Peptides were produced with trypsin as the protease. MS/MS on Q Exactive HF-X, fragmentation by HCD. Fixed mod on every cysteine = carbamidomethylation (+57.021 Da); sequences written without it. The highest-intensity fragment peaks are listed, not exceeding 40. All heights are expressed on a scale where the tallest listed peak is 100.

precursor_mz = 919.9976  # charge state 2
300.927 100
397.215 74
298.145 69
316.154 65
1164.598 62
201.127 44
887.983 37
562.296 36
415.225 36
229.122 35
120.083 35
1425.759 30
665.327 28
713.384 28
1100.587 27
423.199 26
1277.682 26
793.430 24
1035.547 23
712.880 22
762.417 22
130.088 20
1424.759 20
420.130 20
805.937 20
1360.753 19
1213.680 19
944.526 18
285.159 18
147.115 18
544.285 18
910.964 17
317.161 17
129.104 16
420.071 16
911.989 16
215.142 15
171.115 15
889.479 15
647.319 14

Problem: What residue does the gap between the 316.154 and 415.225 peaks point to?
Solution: A difference of 99.071 is observed; it matches valine (V), residue mass 99.068.

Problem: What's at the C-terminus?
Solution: K, that is, lysine.

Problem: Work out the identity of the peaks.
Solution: 147.115 [y1 +K], 423.199 [y3 +M(ox)E], 665.327 [y5 +EI], 793.430 [y6 +K], 1035.547 [y8 +EL], 1164.598 [y9 +E], 1277.682 [y10 +I], 1424.759 [y11 +F], 712.880 [y11²⁺], 762.417 [y12²⁺ +V], 805.937 [y13²⁺ +S], 229.122 [b2 +DL], 316.154 [b3 +S], 415.225 [b4 +V], 562.296 [b5 +F], 129.104 [y1-H2O], 130.088 [y1-NH3], 647.319 [y5-H2O], 889.479 [y7-NH3], 1213.680 [y10-CH4SO], 1360.753 [y11-CH4SO], 298.145 [b3-H2O], 397.215 [b4-H2O], 544.285 [b5-H2O], 201.127 [a2], 120.083 [immonium F], 713.384 [y11²⁺ isotope], 1425.759 [y11 isotope]

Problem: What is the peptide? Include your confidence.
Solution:
  DLSVFIEELKEIM(ox)EK - fairly confident

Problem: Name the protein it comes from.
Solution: Transcriptional repressor NrdR (nrdR, A0A1D2JZX9, Brochothrix thermosphacta), residues 136 to 150.

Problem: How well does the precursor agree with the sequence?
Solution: Theoretical m/z = 919.9764, thus error = +23.0 ppm.